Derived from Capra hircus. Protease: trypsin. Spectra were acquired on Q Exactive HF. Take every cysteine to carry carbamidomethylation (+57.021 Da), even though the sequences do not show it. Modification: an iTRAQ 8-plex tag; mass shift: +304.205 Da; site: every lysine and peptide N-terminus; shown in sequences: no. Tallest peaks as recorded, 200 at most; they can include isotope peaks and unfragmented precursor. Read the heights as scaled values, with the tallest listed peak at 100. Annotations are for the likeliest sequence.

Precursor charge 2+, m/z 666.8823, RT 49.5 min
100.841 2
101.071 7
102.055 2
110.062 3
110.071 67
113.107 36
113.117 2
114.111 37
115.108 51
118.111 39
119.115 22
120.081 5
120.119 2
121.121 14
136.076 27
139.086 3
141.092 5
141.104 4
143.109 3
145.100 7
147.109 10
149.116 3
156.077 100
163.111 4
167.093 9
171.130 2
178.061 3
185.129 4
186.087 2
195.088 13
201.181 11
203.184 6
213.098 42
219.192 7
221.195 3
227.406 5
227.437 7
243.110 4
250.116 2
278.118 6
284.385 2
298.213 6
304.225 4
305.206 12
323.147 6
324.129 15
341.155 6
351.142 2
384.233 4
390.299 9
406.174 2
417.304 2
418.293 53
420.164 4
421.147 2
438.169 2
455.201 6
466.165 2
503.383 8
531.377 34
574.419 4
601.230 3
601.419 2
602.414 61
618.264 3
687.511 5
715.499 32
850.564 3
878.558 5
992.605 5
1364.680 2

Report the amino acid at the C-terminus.
Histidine (H)

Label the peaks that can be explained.
156.077 is y1, 213.098 is y2, 341.155 is y3, 455.201 is y4, 618.264 is y5, 418.293 is b1, 531.377 is b2, 602.414 is b3, 715.499 is b4, 878.558 is b5, 992.605 is b6, 195.088 is y2-H2O, 323.147 is y3-H2O, 324.129 is y3-NH3, 438.169 is y4-NH3, 601.230 is y5-NH3, 390.299 is a1, 503.383 is a2, 574.419 is a3, 850.564 is a5, 185.129 is internal LA, 186.087 is internal QG, 298.213 is internal LAL, 101.071 is imm. Q, 110.071 is imm. H, 136.076 is imm. Y, 113.107 is reporter, 113.117 is reporter, 114.111 is reporter, 115.108 is reporter, 118.111 is reporter, 119.115 is reporter, 120.119 is reporter, 121.121 is reporter

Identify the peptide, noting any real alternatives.
LLALYNQGH (very high, 99%)

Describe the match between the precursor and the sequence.
Since the calculated m/z is 666.8825, the error works out to -0.3 ppm.

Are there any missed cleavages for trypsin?
None were missed.

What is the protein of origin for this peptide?
Synaptic vesicle membrane protein VAT-1 homolog (VAT1, A0A452EGM8), residues 354 to 362.

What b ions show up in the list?
b1, b2, b3, b4, b5 and b6.